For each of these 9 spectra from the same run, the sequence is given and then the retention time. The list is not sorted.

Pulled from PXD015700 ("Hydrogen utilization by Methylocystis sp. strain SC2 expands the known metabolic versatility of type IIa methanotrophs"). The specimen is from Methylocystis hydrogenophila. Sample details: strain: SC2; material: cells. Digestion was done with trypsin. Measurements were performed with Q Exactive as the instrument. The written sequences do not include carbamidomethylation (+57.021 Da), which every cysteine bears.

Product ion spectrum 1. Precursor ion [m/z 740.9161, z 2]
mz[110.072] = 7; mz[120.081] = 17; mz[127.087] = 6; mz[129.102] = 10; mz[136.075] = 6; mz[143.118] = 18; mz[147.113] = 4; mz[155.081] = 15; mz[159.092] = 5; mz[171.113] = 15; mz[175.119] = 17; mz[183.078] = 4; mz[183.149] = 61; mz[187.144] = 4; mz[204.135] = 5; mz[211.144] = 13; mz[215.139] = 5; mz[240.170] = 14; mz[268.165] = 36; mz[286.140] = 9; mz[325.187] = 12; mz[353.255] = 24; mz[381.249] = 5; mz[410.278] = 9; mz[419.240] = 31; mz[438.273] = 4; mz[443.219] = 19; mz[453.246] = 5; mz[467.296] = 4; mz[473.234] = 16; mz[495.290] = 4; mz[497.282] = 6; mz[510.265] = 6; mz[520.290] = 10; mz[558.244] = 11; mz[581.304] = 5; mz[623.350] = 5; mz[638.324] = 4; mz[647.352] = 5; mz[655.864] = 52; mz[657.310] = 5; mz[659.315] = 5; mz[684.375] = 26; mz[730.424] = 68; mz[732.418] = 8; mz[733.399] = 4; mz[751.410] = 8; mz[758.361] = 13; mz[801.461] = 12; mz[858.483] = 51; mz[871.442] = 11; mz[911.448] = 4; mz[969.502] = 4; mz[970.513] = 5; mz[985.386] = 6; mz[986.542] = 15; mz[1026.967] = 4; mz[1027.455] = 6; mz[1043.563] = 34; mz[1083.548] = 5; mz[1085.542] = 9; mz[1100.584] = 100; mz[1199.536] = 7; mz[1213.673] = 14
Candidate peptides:
  IGPIGGQGAPLTPFR: high, 99%
Assigned peaks:
- 1100.584: y11
- 730.424: y6
- 183.149: internal PI-CO
- 655.864: y13++
- 858.483: y8
- 268.165: b3
- 1043.563: y10
- 419.240: y3
- 684.375: y14++
- 353.255: a4
- 143.118: a2
- 175.119: y1
- 120.081: imm F
- 155.081: internal GP
- 986.542: y9
- 171.113: b2
- 240.170: a3
- 1213.673: y12
- 211.144: internal PI
- 325.187: internal GPIG
- 801.461: y7
- 520.290: y4
- 410.278: a5
- 751.410: b9
- 127.087: internal GP-CO
- 510.265: internal PIGGQG
- 215.139: internal LT
- 453.246: internal PIGGQ
- 623.350: b7
- 381.249: b4
- 1083.548: y11-NH3
- 647.352: y13-NH3++
- 733.399: b9-H2O
- 187.144: internal LT-CO
- 438.273: b5
- 467.296: a6
- 495.290: b6
RT (min): 78.6

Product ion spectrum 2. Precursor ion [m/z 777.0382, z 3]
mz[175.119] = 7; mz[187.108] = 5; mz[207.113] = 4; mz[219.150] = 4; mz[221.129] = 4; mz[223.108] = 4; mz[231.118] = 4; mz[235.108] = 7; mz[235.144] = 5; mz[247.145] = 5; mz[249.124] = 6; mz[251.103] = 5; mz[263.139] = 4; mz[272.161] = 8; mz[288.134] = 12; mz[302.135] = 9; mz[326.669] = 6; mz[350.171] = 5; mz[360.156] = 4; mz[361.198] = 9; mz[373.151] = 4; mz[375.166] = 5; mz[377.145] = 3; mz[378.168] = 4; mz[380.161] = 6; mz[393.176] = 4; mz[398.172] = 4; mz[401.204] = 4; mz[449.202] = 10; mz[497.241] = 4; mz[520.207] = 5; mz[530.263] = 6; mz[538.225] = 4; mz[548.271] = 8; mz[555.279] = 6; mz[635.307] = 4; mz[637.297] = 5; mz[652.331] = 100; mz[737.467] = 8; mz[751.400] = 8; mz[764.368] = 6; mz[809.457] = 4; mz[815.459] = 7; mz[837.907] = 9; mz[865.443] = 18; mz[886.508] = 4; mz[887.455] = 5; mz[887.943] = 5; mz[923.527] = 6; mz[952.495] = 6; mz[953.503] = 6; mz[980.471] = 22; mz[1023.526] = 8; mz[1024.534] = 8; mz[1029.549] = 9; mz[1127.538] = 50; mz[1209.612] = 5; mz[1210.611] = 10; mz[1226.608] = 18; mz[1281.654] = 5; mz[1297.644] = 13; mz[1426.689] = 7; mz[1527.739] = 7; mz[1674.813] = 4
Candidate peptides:
  GTFSYVFTEAVFDNVPGHWR: high, 99%
Assigned peaks:
- 652.331: y5
- 1127.538: y9
- 980.471: y8
- 865.443: y7
- 1226.608: y10
- 1297.644: y11
- 288.134: b3-H2O
- 449.202: internal FTEA
- 302.135: internal TEA
- 837.907: y14++
- 361.198: y2
- 751.400: y6
- 1527.739: y13
- 1426.689: y12
- 235.108: internal FS
- 175.119: y1
- 380.161: internal FSY-H2O
- 249.124: internal TF
- 326.669: y5++
- 555.279: y4
- 764.368: y13++
- 375.166: b4-H2O
- 251.103: internal SY
- 350.171: internal SYV
- 235.144: internal YV-CO
- 637.297: b6-H2O
- 247.145: internal VF
- 538.225: b5-H2O
- 223.108: internal SY-CO
- 378.168: internal FTE
- 221.129: internal TF-CO
- 219.150: internal VF-CO
- 398.172: internal FSY
- 263.139: internal YV
- 1674.813: y14
- 635.307: y5-NH3
- 401.204: internal TEAV
- 393.176: b4
- 360.156: internal FTE-H2O
- 207.113: internal FS-CO
- 497.241: internal FSYV
- 377.145: internal FDN
RT (min): 108.4

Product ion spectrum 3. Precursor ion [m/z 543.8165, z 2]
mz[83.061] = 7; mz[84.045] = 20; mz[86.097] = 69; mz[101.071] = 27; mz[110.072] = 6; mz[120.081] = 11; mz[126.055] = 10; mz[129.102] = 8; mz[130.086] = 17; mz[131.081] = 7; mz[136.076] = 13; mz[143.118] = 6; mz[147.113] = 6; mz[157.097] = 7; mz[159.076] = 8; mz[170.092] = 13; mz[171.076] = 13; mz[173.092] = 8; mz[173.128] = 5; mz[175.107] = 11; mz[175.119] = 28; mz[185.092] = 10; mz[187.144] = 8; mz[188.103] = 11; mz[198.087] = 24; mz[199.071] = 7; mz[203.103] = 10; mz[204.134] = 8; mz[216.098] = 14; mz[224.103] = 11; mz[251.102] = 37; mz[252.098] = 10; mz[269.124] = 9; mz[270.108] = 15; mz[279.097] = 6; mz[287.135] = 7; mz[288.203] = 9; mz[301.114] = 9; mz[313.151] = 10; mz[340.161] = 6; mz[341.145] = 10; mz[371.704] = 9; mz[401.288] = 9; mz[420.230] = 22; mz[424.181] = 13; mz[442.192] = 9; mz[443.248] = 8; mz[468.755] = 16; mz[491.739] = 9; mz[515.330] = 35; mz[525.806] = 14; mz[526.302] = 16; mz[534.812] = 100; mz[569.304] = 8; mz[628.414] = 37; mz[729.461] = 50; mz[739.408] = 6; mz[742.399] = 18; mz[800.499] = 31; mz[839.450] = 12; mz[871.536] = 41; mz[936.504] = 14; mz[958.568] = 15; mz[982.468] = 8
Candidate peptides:
  QSAATLNLIR: high, 99%
Assigned peaks:
- 534.812: parent-H2O++
- 86.097: imm L/I
- 729.461: y6
- 871.536: y8
- 628.414: y5
- 515.330: y4
- 800.499: y7
- 175.119: y1
- 101.071: a1
- 198.087: b2-H2O
- 84.045: imm Q-NH3
- 958.568: y9
- 270.108: b3-NH3
- 216.098: b2
- 188.103: a2
- 341.145: b4-NH3
- 269.124: b3-H2O
- 442.192: b5-NH3
- 288.203: y2
- 401.288: y3
- 173.092: internal AT
- 159.076: internal SA
- 287.135: b3
- 131.081: internal SA-CO
- 199.071: b2-NH3
- 340.161: b4-H2O
RT (min): 56.2

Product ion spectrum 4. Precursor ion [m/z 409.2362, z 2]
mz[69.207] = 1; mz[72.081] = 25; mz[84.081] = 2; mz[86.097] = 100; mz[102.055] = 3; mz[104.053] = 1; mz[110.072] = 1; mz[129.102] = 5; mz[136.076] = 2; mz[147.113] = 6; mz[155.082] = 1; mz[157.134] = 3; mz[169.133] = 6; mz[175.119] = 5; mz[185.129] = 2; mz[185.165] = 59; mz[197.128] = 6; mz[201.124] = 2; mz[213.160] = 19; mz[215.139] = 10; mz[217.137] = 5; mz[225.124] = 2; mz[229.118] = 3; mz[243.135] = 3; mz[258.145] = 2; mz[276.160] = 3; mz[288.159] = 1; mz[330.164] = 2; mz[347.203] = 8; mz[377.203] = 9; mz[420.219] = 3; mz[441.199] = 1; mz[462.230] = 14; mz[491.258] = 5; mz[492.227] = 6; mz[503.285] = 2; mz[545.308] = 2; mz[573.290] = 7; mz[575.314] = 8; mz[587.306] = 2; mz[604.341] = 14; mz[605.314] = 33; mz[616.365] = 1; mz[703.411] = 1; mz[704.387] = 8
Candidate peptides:
  LVLDTEK: high, 99%
Assigned peaks:
- 86.097: imm L/I
- 185.165: a2
- 605.314: y5
- 72.081: imm V
- 213.160: b2
- 377.203: y3
- 704.387: y6
- 147.113: y1
- 492.227: y4
- 129.102: y1-H2O
- 229.118: internal LD
- 102.055: imm E
- 330.164: internal LDT
- 587.306: y5-H2O
- 258.145: y2-H2O
- 84.081: imm K-NH3
- 201.124: internal LD-CO
RT (min): 32.3

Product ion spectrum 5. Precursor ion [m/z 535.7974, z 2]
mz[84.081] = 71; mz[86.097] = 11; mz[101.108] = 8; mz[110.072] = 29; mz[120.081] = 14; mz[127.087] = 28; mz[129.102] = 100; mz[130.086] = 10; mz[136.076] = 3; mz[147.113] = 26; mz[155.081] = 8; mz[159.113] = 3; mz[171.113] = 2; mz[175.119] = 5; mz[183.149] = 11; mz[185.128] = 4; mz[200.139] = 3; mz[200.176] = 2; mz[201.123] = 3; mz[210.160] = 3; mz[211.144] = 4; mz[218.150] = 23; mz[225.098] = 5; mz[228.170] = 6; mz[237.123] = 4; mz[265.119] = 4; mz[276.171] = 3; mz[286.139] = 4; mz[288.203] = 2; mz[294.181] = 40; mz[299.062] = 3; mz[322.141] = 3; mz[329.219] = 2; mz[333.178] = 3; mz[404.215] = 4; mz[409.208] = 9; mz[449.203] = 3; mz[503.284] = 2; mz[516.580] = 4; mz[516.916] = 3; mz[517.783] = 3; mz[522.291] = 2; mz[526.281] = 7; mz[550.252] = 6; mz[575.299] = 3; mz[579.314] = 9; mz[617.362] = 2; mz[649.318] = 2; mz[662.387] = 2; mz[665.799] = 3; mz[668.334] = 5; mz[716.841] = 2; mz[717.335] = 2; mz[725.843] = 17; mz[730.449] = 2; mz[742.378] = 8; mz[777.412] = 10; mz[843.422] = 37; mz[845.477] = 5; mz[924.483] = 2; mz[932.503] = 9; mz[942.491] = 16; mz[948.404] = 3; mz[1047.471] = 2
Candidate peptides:
  KVTYGIDFK: high, 99%
Assigned peaks:
- 129.102: y1-H2O
- 84.081: imm K-NH3
- 294.181: y2
- 843.422: y7
- 147.113: y1
- 942.491: y8
- 120.081: imm F
- 86.097: imm L/I
- 777.412: b7
- 130.086: y1-NH3
- 579.314: y5
- 409.208: y3
- 742.378: y6
- 101.108: a1
- 228.170: b2
- 211.144: b2-NH3
- 286.139: internal GID
- 276.171: y2-H2O
- 322.141: internal TYG
- 449.203: internal YGID
- 210.160: b2-H2O
- 136.076: imm Y
- 200.176: a2
- 924.483: b8
- 662.387: b6
- 329.219: b3
- 522.291: y4
RT (min): 47.0

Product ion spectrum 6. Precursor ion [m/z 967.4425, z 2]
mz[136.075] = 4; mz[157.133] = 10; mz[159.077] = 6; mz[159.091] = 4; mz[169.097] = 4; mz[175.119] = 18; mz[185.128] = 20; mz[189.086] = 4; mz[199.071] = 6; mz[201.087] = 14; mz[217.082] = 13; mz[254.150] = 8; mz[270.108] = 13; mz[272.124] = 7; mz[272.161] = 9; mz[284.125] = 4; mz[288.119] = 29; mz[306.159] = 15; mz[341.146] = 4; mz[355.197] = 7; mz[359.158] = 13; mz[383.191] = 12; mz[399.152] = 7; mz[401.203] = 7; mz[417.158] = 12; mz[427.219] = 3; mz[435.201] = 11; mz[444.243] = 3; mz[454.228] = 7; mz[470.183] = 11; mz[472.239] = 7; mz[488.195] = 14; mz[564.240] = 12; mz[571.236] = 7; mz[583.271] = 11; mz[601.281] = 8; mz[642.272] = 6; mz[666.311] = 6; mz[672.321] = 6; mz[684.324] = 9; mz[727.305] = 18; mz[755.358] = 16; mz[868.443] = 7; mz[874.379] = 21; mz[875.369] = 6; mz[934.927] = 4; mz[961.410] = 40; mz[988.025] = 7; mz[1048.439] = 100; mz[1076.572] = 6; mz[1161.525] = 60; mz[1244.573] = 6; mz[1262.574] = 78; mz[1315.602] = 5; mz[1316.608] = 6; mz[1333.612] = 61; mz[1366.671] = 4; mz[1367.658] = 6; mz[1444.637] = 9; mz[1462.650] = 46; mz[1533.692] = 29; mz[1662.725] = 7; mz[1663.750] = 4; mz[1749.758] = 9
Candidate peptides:
  LASEAEATLSSFYEEMR: high, 99%
Assigned peaks:
- 1048.439: y8
- 1262.574: y10
- 1333.612: y11
- 1161.525: y9
- 1462.650: y12
- 961.410: y7
- 288.119: internal ASE
- 1533.692: y13
- 874.379: y6
- 185.128: b2
- 175.119: y1
- 727.305: y5
- 755.358: b8-H2O
- 306.159: y2
- 201.087: internal EA
- 217.082: internal SE
- 359.158: internal ASEA
- 270.108: internal ASE-H2O
- 383.191: b4-H2O
- 564.240: y4
- 417.158: internal SEAE
- 583.271: b6-H2O
- 435.201: y3
- 157.133: a2
- 1444.637: y12-H2O
- 1749.758: y15
- 272.161: b3
- 601.281: b6
- 254.150: b3-H2O
- 472.239: b5
- 272.124: internal AEA
- 401.203: b4
- 868.443: b9-H2O
- 1662.725: y14
- 454.228: b5-H2O
- 1316.608: y11-H2O isotope
- 159.077: internal AS
- 1244.573: y10-H2O
- 199.071: internal SE-H2O
- 672.321: b7
- 1315.602: y11-H2O
- 189.086: internal SE-CO
- 136.075: imm Y
- 444.243: a5
RT (min): 95.1

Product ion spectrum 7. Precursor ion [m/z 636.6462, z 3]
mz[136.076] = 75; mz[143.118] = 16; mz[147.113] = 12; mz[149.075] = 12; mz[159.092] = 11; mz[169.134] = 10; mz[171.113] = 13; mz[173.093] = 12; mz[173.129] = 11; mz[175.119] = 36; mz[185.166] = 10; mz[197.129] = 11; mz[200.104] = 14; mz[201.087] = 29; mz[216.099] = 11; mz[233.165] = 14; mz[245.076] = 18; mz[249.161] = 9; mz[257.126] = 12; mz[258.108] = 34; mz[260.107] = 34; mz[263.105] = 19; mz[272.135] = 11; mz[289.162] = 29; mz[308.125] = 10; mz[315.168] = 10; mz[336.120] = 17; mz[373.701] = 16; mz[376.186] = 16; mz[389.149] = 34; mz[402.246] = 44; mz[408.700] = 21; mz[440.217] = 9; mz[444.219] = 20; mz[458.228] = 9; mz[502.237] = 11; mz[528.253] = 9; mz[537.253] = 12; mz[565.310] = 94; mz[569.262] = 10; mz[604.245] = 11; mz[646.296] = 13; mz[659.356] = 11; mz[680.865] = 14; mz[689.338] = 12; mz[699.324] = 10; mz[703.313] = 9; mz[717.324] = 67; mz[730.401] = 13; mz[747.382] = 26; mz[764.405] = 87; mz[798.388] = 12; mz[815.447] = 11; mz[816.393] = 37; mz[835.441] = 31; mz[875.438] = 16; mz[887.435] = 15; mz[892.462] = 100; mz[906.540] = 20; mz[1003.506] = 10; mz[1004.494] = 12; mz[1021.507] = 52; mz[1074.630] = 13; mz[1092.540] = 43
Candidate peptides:
  MQEISGAVAEGAQAYLNR: high, 99%
Assigned peaks:
- 892.462: y8
- 565.310: y4
- 764.405: y6
- 136.076: imm Y
- 717.324: b7
- 1021.507: y9
- 402.246: y3
- 1092.540: y10
- 816.393: b8
- 175.119: y1
- 389.149: b3
- 258.108: internal QE
- 260.107: b2
- 835.441: y7
- 201.087: internal AE
- 289.162: y2
- 747.382: y6-NH3
- 143.118: internal AV-CO
- 875.438: y8-NH3
- 887.435: b9
- 200.104: internal AQ
- 171.113: internal AV
- 257.126: internal GAQ
- 798.388: b8-H2O
- 173.093: internal AE-CO
- 272.135: y2-NH3
- 216.099: internal SGA
- 502.237: b4
- 315.168: internal SGAV
- 458.228: internal QEIS
RT (min): 73.8

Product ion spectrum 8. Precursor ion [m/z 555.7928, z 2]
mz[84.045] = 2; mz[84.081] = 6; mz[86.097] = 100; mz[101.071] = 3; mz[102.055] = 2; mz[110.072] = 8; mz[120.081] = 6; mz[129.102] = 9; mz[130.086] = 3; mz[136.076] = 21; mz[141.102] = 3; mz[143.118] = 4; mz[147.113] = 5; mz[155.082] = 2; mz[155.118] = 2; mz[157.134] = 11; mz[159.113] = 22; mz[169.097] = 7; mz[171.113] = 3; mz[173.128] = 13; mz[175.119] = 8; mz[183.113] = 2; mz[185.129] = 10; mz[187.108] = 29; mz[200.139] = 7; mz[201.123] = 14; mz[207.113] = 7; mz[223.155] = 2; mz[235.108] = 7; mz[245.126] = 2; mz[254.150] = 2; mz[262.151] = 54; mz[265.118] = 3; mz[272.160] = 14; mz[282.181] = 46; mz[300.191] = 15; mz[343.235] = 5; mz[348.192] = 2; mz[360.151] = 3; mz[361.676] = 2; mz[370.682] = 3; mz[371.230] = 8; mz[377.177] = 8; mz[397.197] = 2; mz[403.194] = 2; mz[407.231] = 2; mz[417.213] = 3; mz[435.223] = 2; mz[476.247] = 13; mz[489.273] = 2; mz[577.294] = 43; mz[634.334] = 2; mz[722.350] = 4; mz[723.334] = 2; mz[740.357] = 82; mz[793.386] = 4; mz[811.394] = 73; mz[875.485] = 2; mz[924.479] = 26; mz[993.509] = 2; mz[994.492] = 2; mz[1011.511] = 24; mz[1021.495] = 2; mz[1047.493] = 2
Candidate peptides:
  VSLAYTVDSR: high, 99%
Assigned peaks:
- 86.097: imm L/I
- 740.357: y6
- 811.394: y7
- 262.151: y2
- 282.181: b3-H2O
- 577.294: y5
- 187.108: b2
- 924.479: y8
- 1011.511: y9
- 159.113: a2
- 136.076: imm Y
- 300.191: b3
- 201.123: internal SL
- 272.160: internal SLA
- 476.247: y4
- 173.128: internal SL-CO
- 157.134: internal LA-CO
- 185.129: internal LA
- 371.230: b4
- 377.177: y3
- 175.119: y1
- 235.108: internal AY
- 169.097: b2-H2O
- 207.113: internal AY-CO
- 343.235: a4
- 793.386: y7-H2O
- 722.350: y6-H2O
- 370.682: y6++
- 265.118: internal YT
- 360.151: y3-NH3
- 435.223: internal SLAY
- 993.509: y9-H2O
- 397.197: y7-H2O++
- 183.113: internal SL-H2O
- 361.676: y6-H2O++
- 245.126: y2-NH3
- 994.492: y9-NH3
- 254.150: internal SLA-H2O
- 723.334: y6-NH3
- 348.192: internal LAY
RT (min): 47.6

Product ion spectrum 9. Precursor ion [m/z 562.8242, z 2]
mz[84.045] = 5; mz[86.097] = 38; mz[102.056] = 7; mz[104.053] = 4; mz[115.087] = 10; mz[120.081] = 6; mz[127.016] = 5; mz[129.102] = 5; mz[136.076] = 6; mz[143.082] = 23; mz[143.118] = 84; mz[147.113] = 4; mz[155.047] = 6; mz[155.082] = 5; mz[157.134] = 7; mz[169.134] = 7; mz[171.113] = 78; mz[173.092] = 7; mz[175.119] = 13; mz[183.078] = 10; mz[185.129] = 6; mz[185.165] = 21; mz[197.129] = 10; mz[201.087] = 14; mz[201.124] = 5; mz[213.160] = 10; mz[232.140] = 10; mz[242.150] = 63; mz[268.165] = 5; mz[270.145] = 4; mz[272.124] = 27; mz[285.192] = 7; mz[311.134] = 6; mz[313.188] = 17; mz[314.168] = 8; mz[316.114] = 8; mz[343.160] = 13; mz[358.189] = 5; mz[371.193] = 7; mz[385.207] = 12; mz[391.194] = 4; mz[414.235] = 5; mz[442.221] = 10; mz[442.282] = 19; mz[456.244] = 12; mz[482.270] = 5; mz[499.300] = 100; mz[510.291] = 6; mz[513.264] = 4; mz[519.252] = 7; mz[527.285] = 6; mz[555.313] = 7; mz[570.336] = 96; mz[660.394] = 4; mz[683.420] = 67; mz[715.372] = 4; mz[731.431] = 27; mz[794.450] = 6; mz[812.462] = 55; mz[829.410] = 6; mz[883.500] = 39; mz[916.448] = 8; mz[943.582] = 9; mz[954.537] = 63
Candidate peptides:
  AVAAELAGPLGR: high, 99%
Assigned peaks:
- 499.300: y5
- 570.336: y6
- 143.118: a2
- 171.113: b2
- 683.420: y7
- 954.537: y10
- 242.150: b3
- 812.462: y8
- 883.500: y9
- 86.097: imm L/I
- 272.124: internal AAE
- 143.082: internal AA
- 442.282: y4
- 313.188: b4
- 201.087: internal AE
- 175.119: y1
- 385.207: internal AAEL
- 232.140: y2
- 115.087: internal AA-CO
- 183.078: internal AE-H2O
- 314.168: internal AEL
- 371.193: internal VAAE
- 102.056: imm E
- 285.192: a4
- 555.313: b6
- 173.092: internal AE-CO
- 157.134: internal LA-CO
- 185.129: internal LA
- 794.450: y8-H2O
- 482.270: y5-NH3
- 84.045: imm E-H2O
- 268.165: internal GPL
- 155.082: internal GP
RT (min): 58.4